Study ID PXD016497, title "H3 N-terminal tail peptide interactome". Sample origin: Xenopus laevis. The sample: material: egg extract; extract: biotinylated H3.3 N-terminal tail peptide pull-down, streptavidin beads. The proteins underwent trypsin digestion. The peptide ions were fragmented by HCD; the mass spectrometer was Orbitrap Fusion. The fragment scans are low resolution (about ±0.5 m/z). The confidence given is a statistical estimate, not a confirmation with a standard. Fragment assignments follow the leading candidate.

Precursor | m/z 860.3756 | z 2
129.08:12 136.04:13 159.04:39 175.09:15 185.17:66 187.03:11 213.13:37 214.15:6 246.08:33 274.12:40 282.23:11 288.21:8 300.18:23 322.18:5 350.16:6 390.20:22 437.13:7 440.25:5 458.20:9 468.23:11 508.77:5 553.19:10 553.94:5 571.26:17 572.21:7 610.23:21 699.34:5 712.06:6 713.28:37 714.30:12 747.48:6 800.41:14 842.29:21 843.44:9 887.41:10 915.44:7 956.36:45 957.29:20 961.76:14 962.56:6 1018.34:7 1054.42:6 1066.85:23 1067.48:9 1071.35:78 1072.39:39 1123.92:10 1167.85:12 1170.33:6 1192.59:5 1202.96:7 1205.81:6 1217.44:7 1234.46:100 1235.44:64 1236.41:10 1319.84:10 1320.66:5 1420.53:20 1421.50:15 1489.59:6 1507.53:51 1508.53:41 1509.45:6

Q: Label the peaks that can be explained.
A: 175.09: y1 +R, 390.20: y3 +SQ, 553.19: y4 +Y, 610.23: y5 +G, 713.28: y6 +C, 842.29: y7 +E, 956.36: y8 +N, 1071.35: y9 +D, 1234.46: y10 +Y, 1420.53: y11 +W, 1507.53: y12 +S, 213.13: b2 +LV, 300.18: b3 +S, 1054.42: y9-NH3, 1217.44: y10-NH3, 1489.59: y12-H2O, 282.23: b3-H2O, 468.23: b4-H2O, 185.17: a2, 458.20: a4, 136.04: imm(Y), 159.04: imm(W), 714.30: y6 13C, 843.44: y7 13C, 957.29: y8 13C, 1072.39: y9 13C, 1235.44: y10 13C, 1421.50: y11 13C, 1508.53: y12 13C

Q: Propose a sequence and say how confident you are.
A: LVSWYDNECGYSQR (0.99)

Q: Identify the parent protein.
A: Glyceraldehyde-3-phosphate dehydrogenase (gapdh.L, Q8AY70), residues 308 to 321.

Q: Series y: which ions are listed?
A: y1, y3, y4, y5, y6, y7, y8, y9, y10, y11 and y12.